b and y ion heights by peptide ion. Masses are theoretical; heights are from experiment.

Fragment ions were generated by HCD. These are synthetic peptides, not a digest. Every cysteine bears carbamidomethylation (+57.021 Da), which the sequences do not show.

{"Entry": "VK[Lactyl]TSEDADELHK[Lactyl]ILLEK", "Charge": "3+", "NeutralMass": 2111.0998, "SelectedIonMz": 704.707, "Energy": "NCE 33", "mass_to_charge": [147.113, 201.123, 276.155, 300.192, 389.239, 401.239, 476.795, 502.324, 533.337, 597.858, 615.408, 655.372, 690.890, 748.404, 805.899, 812.925, 815.524, 856.441, 906.965, 952.583, 1007.023, 1065.667, 1194.709, 1309.736, 1380.773, 1495.800], "I": [59, 16, 47, 87, 50, 22, 17, 39, 6, 9, 26, 6, 28, 15, 4, 19, 32, 48, 100, 49, 13, 23, 13, 19, 10, 13], "label": ["y1", "b3^2", "y2", "b2", "y3", "b3", "y7^2", "y4", "y8^2", "y9^2", "y5", "y10^2", "y11^2", "y12^2", "b13^2", "y13^2", "y6", "y14^2", "y15^2", "y7", "y16^2", "y8", "y9", "y10", "y11", "y12"]}

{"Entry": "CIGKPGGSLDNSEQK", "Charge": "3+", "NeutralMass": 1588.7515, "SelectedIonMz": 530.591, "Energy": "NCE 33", "mass_to_charge": [147.113, 246.127, 274.122, 275.171, 331.143, 379.187, 404.214, 459.238, 491.246, 556.291, 566.267, 605.289, 630.315, 658.826, 715.368, 720.316, 722.330, 757.366, 833.400, 920.432, 977.453, 985.477, 1034.475, 1131.528], "I": [24, 100, 11, 12, 2, 2, 2, 3, 6, 9, 57, 14, 2, 18, 5, 27, 5, 4, 6, 4, 6, 2, 11, 31], "label": ["y1", "y4^2", "b2", "y2", "b3", "b8^2", "y3", "b4", "y4", "b5", "y11^2", "y5", "y12^2", "y13^2", "y14^2", "y6", "b14^2", "b8", "y7", "y8", "y9", "b10", "y10", "y11"]}

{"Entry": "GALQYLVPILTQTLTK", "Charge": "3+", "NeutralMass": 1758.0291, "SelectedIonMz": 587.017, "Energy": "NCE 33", "mass_to_charge": [129.066, 147.113, 242.150, 248.160, 361.245, 370.208, 462.292, 507.813, 533.272, 590.351, 646.356, 691.398, 745.424, 804.483, 842.477, 917.567, 955.561, 1014.619, 1113.688], "I": [4, 7, 38, 15, 6, 10, 19, 32, 20, 16, 21, 65, 21, 100, 4, 21, 3, 68, 3], "label": ["b2", "y1", "b3", "y2", "y3", "b4", "y4", "y9^2", "b5", "y5", "b6", "y6", "b7", "y7", "b8", "y8", "b9", "y9", "y10"]}

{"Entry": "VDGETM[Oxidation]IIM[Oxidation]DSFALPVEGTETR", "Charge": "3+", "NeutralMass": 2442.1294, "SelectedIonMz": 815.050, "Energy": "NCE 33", "mass_to_charge": [175.119, 215.103, 272.124, 276.167, 444.725, 563.278, 692.321, 762.334, 791.389, 875.418, 888.442, 1001.526, 1072.563], "I": [17, 4, 8, 4, 16, 17, 19, 7, 10, 9, 100, 10, 6], "label": ["y1", "b2", "b3", "y2", "y8^2", "y5", "y6", "b7", "y7", "b8", "y8", "y9", "y10"]}

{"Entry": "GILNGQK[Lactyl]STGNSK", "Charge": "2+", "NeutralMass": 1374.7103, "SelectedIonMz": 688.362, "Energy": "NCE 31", "mass_to_charge": [147.113, 171.113, 234.145, 284.197, 348.188, 405.209, 455.261, 461.235, 489.746, 506.257, 546.768, 593.289, 603.310, 793.405, 921.464, 978.485, 1092.528, 1205.612], "I": [38, 61, 24, 28, 9, 52, 8, 3, 11, 51, 14, 100, 6, 45, 5, 49, 72, 8], "label": ["y1", "b2", "y2", "b3", "y3", "y4", "b5", "y8^2", "y9^2", "y5", "y10^2", "y6", "y11^2", "y7", "y8", "y9", "y10", "y11"]}

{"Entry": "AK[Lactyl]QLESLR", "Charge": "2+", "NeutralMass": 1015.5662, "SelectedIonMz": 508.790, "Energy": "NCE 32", "mass_to_charge": [175.119, 252.642, 257.155, 272.160, 288.203, 309.184, 373.214, 375.235, 400.219, 473.272, 504.278, 513.303, 617.362, 642.346, 745.420, 945.536], "I": [15, 1, 1, 46, 3, 1, 1, 16, 14, 12, 24, 2, 46, 1, 100, 2], "label": ["y1", "y4^2", "b4^2", "b2", "y2", "y5^2", "y6^2", "y3", "b3", "y7^2", "y4", "b4", "y5", "b5", "y6", "y7"]}

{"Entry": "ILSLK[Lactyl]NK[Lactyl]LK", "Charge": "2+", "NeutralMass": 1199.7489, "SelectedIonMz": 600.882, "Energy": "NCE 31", "mass_to_charge": [147.113, 227.175, 260.197, 314.207, 371.229, 387.740, 427.292, 444.282, 460.313, 487.798, 527.829, 544.340, 574.356, 627.408, 741.451, 774.472, 887.556, 941.567, 974.588, 1087.672], "I": [20, 39, 8, 12, 3, 4, 1, 5, 8, 7, 1, 5, 25, 1, 9, 36, 16, 1, 100, 12], "label": ["y1", "b2", "y2", "b3", "b6^2", "y5^2", "b4", "y6^2", "y3", "y7^2", "b8^2", "y8^2", "y4", "b5", "b6", "y5", "y6", "b7", "y7", "y8"]}

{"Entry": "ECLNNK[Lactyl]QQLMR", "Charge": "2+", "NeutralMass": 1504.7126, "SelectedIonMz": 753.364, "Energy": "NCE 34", "mass_to_charge": [175.119, 306.159, 338.184, 419.243, 547.302, 675.361, 875.477, 989.520, 1103.563, 1216.647], "I": [50, 40, 3, 34, 41, 74, 43, 55, 100, 52], "label": ["y1", "y2", "y5^2", "y3", "y4", "y5", "y6", "y7", "y8", "y9"]}

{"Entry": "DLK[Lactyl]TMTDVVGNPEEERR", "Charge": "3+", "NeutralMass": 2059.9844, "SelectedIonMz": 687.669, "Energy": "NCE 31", "mass_to_charge": [166.114, 175.119, 229.118, 331.220, 408.204, 429.234, 439.202, 460.263, 465.225, 493.736, 530.282, 543.270, 592.805, 650.318, 700.842, 762.370, 766.362, 815.401, 816.886, 916.944, 929.444, 973.486, 1085.533, 1132.555, 1184.602, 1246.598], "I": [3, 97, 38, 30, 4, 37, 4, 6, 9, 11, 15, 24, 53, 27, 41, 4, 63, 7, 100, 49, 1, 4, 8, 3, 9, 3], "label": ["y2^2", "y1", "b2", "y2", "y6^2", "b3", "b7^2", "y3", "y7^2", "y8^2", "b4", "y9^2", "y10^2", "y11^2", "y12^2", "b6", "y13^2", "y6", "y14^2", "y15^2", "y7", "y16^2", "y9", "b10", "y10", "b11"]}

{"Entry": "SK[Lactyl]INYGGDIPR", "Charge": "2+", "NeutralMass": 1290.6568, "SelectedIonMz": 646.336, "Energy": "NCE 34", "mass_to_charge": [175.119, 272.172, 288.155, 385.256, 401.239, 557.304, 614.326, 678.346, 777.389, 891.432, 1004.516], "I": [14, 100, 14, 5, 2, 1, 8, 2, 4, 13, 12], "label": ["y1", "y2", "b2", "y3", "b3", "y5", "y6", "b5", "y7", "y8", "y9"]}

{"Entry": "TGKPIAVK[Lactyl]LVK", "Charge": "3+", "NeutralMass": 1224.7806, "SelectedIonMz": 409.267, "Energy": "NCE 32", "mass_to_charge": [147.113, 159.076, 180.136, 246.181, 249.158, 280.194, 284.676, 287.171, 329.729, 359.265, 365.247, 384.224, 421.789, 434.269, 470.315, 490.811, 497.308, 534.363, 540.345, 559.381, 562.874, 568.345, 658.450, 667.414, 729.487, 842.571, 867.530, 939.624, 980.614], "I": [59, 13, 1, 47, 1, 8, 7, 10, 11, 37, 8, 7, 1, 8, 32, 5, 27, 6, 4, 100, 3, 71, 60, 19, 42, 5, 7, 21, 2], "label": ["y1", "b2", "y3^2", "y2", "b5^2", "y4^2", "b6^2", "b3", "y5^2", "y3", "y6^2", "b4", "y7^2", "b8^2", "y8^2", "b9^2", "b5", "y9^2", "b10^2", "y4", "y10^2", "b6", "y5", "b7", "y6", "y7", "b8", "y8", "b9"]}

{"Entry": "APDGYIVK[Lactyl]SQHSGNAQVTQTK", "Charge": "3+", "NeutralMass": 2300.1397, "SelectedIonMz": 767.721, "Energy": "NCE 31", "mass_to_charge": [147.113, 169.097, 248.160, 284.124, 341.146, 376.219, 388.219, 477.267, 504.209, 576.335, 617.293, 693.342, 716.361, 775.431, 799.384, 842.934, 899.476, 946.495, 963.471, 1003.509, 1033.527], "I": [100, 64, 95, 55, 39, 56, 2, 90, 42, 28, 5, 21, 25, 24, 28, 35, 16, 30, 9, 3, 8], "label": ["y1", "b2", "y2", "b3", "b4", "y3", "y7^2", "y4", "b5", "y5", "b6", "y13^2", "b7", "y7", "b15^2", "y15^2", "y16^2", "y9", "b18^2", "b9", "y10"]}